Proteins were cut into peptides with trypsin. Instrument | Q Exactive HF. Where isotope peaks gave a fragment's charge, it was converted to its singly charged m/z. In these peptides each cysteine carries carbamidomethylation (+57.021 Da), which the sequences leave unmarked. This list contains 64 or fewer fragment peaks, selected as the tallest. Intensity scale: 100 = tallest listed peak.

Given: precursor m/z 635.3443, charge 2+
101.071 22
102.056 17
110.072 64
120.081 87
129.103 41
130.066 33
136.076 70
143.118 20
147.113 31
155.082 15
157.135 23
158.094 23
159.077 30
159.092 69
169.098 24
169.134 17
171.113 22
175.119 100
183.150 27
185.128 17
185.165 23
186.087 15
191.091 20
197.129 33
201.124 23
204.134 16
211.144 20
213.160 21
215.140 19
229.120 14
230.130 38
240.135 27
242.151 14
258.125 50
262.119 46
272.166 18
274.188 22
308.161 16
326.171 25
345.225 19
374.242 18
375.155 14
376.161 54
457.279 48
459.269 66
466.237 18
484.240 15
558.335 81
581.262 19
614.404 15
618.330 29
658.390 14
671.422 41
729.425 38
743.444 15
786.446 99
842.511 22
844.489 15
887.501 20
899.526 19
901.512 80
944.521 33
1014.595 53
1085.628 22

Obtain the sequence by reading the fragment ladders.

Given a precursor m/z of 635.3443 and a charge of 2+, the neutral mass equals 1268.674 Da.

y series (read from the C-terminus; start 19.018, water plus a proton):
y1 175.119: +156.101 = R
y2 274.188: +99.069 = V
y3 345.225: +71.037 = A
y4 459.269: +114.044 = N
y5 558.335: +99.066 = V
y6 671.422: +113.087 = L/I
y7 786.446: +115.024 = D
y8 887.501: +101.055 = T
y9 944.521: +57.020 = G
End of the y ladder to MH+: 325.16 = a gap of unknown composition

b ions, from the N-terminus, starting at a proton (1.007):
b 326.171: +325.164 = a gap of unknown composition
b 484.240: +158.069 = a gap that may be A + S, or G + T (this step gives no order)

The steps fix <325.164>GTDLVNAVR, where a mass stands for residues that they leave open. I and L are not distinguished.

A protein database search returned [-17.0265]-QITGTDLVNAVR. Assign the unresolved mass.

The gap of 325.164 is [-17.0265]-QIT, calculated 325.164.
Total: 1268.672 Da calculated, 1268.674 Da from the precursor.

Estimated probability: 99%
Explained peaks: 175.119 y1, 274.188 y2, 345.225 y3, 459.269 y4, 558.335 y5, 671.422 y6, 786.446 y7, 887.501 y8, 944.521 y9, 326.171 b3, 484.240 b5, 158.094 y1-NH3, 308.161 b3-H2O, 466.237 b5-H2O, 581.262 b6-H2O, 197.129 a2, 375.155 int TGTD, 101.071 imm. Q